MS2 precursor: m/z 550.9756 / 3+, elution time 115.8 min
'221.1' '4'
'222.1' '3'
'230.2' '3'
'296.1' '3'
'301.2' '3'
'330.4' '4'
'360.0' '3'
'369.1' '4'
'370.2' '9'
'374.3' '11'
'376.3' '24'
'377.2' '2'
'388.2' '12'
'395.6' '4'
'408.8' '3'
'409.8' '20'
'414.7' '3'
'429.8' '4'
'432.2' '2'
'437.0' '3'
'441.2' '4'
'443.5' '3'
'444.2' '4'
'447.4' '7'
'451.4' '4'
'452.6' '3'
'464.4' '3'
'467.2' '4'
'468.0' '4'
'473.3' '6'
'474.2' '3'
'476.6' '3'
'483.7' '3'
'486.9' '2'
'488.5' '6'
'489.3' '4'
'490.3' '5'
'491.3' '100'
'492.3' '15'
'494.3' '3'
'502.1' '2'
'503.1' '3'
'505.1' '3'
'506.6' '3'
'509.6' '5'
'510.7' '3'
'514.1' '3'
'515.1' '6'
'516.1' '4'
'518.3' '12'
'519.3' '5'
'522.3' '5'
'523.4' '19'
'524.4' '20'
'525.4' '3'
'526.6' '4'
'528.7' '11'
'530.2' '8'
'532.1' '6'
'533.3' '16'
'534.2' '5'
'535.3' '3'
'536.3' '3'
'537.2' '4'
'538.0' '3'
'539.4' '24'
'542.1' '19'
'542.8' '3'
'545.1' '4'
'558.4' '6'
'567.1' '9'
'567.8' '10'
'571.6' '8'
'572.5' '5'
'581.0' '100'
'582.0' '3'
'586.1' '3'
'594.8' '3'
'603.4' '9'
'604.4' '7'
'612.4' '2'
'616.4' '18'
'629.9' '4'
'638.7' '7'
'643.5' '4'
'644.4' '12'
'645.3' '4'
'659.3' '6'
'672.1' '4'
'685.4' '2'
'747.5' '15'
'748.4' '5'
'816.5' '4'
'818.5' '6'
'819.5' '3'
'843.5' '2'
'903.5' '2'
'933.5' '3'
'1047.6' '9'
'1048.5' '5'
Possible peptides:
* [TMT6plex]-TTAIMADNIDK[TMT6plex], 99%
PTMs: a TMT 6/10/11-plex tag on the N-terminus and a TMT 6/10/11-plex tag on K11; Molecular formula: C65[13C]8H125N15[15N]2O23S; Bond coverage: 8 of 10; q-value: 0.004; Residues whose order the peaks leave open: T1-T2, A3-I4
Assigned peaks:
376.3  y1 +K[TMT6plex]
491.3  y2 +D
518.3  y7(2+)
432.2  b2 +[TMT6plex]-TT
616.4  b4 +AI
747.5  b5 +M
374.3  b5(2+)
818.5  b6 +A
409.8  b6(2+)
933.5  b7 +D
1047.6  b8 +N
524.4  b8(2+)
581.0  b9(2+) +I
473.3  y2-H2O
377.2  y1 M+1
492.3  y2 M+1
748.4  b5 M+1
819.5  b6 M+1
1048.5  b8 M+1

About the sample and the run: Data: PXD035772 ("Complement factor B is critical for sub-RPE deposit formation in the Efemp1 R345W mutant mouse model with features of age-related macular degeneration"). Species of origin: Mus musculus. The study tests whether alternative complement pathway factor B (Cfb) is needed for sub-RPE deposit formation in Efemp1 R345W knock-in mice, a model with features of age-related macular degeneration. Eye proteomes from aged mice of different genotypes were compared by TMT11 multiplexed quantitative proteomics. All runs are fractions of one pooled labelled sample. The protease used was trypsin. Fragmentation was carried out by CID, with Orbitrap Fusion Lumos as the instrument. Fragment m/z values are accurate only to about 0.5.